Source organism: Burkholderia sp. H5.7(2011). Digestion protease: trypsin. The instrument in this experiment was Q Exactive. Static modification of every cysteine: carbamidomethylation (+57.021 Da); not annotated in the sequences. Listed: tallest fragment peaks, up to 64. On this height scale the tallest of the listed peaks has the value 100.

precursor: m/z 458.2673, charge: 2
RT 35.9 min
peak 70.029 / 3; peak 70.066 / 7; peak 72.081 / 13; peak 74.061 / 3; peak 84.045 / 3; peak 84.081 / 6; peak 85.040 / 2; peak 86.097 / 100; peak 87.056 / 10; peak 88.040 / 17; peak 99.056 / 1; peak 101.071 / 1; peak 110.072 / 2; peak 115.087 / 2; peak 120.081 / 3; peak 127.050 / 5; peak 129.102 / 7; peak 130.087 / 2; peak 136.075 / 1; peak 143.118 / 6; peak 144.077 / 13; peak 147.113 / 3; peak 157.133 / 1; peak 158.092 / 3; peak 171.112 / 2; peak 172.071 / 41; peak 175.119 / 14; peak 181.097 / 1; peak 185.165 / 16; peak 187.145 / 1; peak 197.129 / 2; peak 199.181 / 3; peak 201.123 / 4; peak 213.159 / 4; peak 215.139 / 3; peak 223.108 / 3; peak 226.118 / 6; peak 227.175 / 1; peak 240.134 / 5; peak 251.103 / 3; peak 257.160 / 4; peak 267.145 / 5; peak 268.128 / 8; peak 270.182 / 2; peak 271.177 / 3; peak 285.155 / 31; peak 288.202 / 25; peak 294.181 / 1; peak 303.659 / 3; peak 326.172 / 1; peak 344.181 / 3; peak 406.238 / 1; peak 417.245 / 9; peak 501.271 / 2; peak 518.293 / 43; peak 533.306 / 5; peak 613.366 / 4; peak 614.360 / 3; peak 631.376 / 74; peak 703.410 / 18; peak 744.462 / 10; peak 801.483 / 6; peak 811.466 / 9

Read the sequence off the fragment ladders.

For the precursor at m/z 458.2673 in charge state 2+, the neutral mass is 914.520 Da.

Stepping through the y ions from the C-terminus, beginning from water plus a proton (19.018):
y1 175.119: +156.101 = R
y2 288.202: +113.083 = L/I
y3 417.245: +129.043 = E
y4 518.293: +101.048 = T
y5 631.376: +113.083 = L/I
y6 744.462: +113.086 = L/I
y7 801.483: +57.021 = G
Last y -> MH+ (whole peptide): 114.04 = N

The b ladder begins at 1.007 (a proton) and is read from the N-terminus:
b2 172.071: +171.064 = tentatively G + N, order unknown
b3 285.155: +113.084 = L/I

The spectrum matches NGLLTELR, whose calculated mass is 914.519 Da. These steps cannot tell L from I.

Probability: 99%
Fragment assignments: [(74.061, "imm T"), (84.045, "imm E-H2O"), (86.097, "imm L/I"), (87.056, "a1"), (143.118, "internal-GL-CO"), (144.077, "a2"), (158.092, "y1-NH3"), (171.112, "internal-GL"), (172.071, "b2"), (175.119, "y1"), (187.145, "internal-LT-CO"), (197.129, "internal-LT-H2O"), (199.181, "internal-LL-CO"), (215.139, "internal-LT"), (227.175, "internal-LL"), (257.160, "a3"), (267.145, "b3-H2O"), (268.128, "b3-NH3"), (271.177, "y2-NH3"), (285.155, "b3"), (288.202, "y2"), (326.172, "internal-LTE-H2O"), (344.181, "internal-LTE"), (417.245, "y3"), (501.271, "y4-NH3"), (518.293, "y4"), (613.366, "y5-H2O"), (631.376, "y5"), (744.462, "y6"), (801.483, "y7")]